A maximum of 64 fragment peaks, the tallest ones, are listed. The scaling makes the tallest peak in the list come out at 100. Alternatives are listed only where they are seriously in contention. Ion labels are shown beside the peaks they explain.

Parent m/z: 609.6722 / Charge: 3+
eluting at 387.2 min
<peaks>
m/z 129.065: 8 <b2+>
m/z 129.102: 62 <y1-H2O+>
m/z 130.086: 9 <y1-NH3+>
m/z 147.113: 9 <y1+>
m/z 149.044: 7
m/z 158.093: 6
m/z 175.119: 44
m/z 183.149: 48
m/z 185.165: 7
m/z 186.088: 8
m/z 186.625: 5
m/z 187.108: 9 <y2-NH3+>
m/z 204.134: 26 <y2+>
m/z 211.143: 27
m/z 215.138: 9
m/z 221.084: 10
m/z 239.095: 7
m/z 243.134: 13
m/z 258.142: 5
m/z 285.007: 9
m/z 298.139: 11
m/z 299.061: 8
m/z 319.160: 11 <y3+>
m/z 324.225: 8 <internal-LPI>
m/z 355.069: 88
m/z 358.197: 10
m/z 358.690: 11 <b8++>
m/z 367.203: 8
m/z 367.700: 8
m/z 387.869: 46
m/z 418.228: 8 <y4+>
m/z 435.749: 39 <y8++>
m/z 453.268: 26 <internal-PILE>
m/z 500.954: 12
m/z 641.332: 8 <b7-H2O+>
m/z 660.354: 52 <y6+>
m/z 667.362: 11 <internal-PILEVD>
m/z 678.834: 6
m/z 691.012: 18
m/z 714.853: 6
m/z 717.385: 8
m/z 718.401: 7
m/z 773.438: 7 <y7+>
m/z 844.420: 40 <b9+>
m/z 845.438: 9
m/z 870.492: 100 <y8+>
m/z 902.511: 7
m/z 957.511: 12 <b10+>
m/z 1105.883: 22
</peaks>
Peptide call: AGSKAPFGQLPILEVDGK
Match confidence: very strong, 99%
Mods: none | Molecular formula: C83H135N21O25 | Calculated monoisotopic mass: 1825.9938 Da | Backbone bonds with an ion: 10 of 17 | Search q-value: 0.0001

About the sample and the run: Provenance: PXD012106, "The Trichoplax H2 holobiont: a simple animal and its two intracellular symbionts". The material is from Trichoplax sp. H2. Conditions of this sample: material: whole animals. The peptides come from proteins digested with trypsin. The instrument was Q Exactive, and the fragmentation method was HCD.